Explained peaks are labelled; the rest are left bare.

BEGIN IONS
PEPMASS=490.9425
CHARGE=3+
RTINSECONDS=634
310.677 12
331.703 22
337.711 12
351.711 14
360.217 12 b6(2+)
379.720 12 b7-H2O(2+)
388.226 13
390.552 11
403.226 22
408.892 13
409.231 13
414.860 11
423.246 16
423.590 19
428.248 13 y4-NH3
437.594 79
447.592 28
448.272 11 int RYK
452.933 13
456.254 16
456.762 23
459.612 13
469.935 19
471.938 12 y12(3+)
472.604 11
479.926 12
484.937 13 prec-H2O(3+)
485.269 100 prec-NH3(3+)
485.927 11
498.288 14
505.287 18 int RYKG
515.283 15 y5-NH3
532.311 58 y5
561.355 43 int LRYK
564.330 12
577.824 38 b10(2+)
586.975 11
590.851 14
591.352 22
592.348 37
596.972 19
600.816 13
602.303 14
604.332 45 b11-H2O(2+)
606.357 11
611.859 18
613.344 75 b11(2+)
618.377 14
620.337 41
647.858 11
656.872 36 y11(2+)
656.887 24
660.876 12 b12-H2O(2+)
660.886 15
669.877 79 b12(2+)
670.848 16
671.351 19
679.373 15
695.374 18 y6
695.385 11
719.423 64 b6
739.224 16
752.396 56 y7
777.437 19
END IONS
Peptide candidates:
- GTLRYKGYSKALN	very high
Molecular formula: C66H107N19O19 | Error: +4.5 ppm | Backbone bonds with an ion: 8 of 12 | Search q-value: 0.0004 | From protein: Alpha-aminoadipic semialdehyde synthase, mitochondrial (Aass, Q99K67) | Species: Mus musculus | Neutral mass: 1469.806 Da | Residues whose order the peaks leave open: L3-K6, S9-K10

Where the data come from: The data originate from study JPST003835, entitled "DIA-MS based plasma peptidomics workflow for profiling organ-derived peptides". organism=Mus musculus. The study builds a DIA-MS peptidomics workflow for mouse plasma, using organ-derived peptides to make empirical spectral libraries. Peptide extracts from plasma and eleven organs were acquired by DDA and DIA, used to build libraries, and then applied to plasma DIA data. No protease was added before measurement. These spectra were measured on timsTOF HT.